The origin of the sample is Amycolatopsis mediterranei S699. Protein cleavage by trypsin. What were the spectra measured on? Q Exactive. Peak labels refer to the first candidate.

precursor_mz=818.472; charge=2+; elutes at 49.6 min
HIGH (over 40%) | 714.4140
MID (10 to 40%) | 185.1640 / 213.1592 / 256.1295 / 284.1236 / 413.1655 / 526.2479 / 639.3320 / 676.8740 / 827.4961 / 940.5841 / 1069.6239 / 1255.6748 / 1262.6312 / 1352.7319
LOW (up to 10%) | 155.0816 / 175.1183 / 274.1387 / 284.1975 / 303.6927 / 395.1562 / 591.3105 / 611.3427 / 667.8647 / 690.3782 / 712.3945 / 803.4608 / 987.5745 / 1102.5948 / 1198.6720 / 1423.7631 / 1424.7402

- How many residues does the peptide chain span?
  The peptide has 15 residues.

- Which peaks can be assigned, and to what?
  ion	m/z
y1 +R	175.1183
y6	714.4140
y7 +I	827.4961
y8 +L	940.5841
y9 +E	1069.6239
y10 +E	1198.6720
y11 +G	1255.6748
y12 +P	1352.7319
y12²⁺	676.8740
y13 +A	1423.7631
y13²⁺	712.3945
b2 +VL	213.1592
b3 +A	284.1975
y12-H2O²⁺	667.8647
a2	185.1640
PG internal	155.0816
PGE internal	284.1236
PGEE internal	413.1655
PGEEL internal	526.2479
PGEELI internal	639.3320

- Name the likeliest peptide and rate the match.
    VLAPGEELIPVETIR | 99%
Further peaks fit a co-eluting peptide: SSVVC[+57.0215]DALLVDTISR, charge 2, m/z 817.93; its peaks: b3 274.1387, y5 591.3105, y6 690.3782, y7 803.4608, y11 1262.6312